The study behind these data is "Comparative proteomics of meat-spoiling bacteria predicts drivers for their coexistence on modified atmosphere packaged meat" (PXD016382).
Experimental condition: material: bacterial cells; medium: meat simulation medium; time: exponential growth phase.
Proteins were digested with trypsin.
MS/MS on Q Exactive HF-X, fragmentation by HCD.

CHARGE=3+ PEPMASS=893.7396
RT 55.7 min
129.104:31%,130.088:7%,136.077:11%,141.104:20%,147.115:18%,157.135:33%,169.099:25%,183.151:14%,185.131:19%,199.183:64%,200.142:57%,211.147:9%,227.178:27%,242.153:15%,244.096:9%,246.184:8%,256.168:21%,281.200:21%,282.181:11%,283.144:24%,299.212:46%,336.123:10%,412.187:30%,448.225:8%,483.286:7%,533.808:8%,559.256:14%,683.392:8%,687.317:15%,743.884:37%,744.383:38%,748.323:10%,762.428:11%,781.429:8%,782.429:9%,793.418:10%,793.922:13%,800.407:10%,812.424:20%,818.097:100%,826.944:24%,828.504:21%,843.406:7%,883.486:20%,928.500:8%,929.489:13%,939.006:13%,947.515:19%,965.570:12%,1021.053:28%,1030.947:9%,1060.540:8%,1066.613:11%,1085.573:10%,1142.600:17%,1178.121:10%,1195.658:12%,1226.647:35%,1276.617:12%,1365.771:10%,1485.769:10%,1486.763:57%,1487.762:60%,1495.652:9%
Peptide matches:
  ALGYDVTFETSPGEHDWYYWDK (0.90)
PTMs: none; Molecular formula: C126H163N27O39; Monoisotopic mass: 2678.1601 Da; Precursor error: +13.7 ppm; Bonds covered: 6 of 21; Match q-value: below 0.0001; Precursor neutral mass: 2678.197 Da; Residues the ladder does not order: A1-L2, Y4-V6, T7-S11, P12-Y19, W20-D21
Fragment ions:
147.115: y1
448.225: y3
1495.652: y11
748.323: y11++
1030.947: y16++
185.131: b2
242.153: b3
129.104: y1-H2O
130.088: y1-NH3
157.135: a2
136.077: immonium Y
Probable co-eluting peptide: AKVPLSEMFGYATTLR, 2+, precursor 892.49. Ions: b2 200.142, b3 299.212, y7 781.429, y8 928.500, y13 1485.769